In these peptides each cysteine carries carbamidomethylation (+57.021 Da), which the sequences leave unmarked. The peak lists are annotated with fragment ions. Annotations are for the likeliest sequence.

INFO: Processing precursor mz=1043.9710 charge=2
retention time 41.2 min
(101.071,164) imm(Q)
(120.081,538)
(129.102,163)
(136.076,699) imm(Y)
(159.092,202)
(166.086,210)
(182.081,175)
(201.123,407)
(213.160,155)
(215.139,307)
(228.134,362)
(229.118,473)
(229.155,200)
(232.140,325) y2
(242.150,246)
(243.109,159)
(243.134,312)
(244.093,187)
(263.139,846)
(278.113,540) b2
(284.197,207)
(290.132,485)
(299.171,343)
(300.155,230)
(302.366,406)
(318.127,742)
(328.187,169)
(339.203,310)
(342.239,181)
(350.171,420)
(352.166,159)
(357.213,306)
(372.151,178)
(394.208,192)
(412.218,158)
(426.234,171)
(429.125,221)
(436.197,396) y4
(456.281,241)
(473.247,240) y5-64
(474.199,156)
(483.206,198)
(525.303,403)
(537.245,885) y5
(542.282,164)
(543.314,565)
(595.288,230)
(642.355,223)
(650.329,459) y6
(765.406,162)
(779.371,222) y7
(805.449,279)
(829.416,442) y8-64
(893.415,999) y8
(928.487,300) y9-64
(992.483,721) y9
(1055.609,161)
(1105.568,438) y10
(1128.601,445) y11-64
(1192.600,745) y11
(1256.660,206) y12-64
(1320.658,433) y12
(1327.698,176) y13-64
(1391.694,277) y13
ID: YNSSDEAQSLVNEITGM[+15.9949]GR (prob. 0.99)
Formula: C84H135N25O35S
Calculated mass: 2085.9273 Da
Intensity explained: 42%
Bonds covered: 12 of 18
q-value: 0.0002
Source protein: Enoyl-[acyl-carrier-protein] reductase FabL (fabL, A0AAN5Q458)
Position in protein: 40-58
Organism: Legionella pneumophila
Observed mass: 2085.927 Da
Order not shown by the fragments: Y1-N2, S3-E6, G16-M17, G18-R19

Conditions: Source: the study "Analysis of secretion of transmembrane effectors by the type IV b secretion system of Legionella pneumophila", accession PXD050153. Sample species: Legionella pneumophila. Protein cleavage by trypsin. Instrument used: Q Exactive. Fragmentation used: HCD.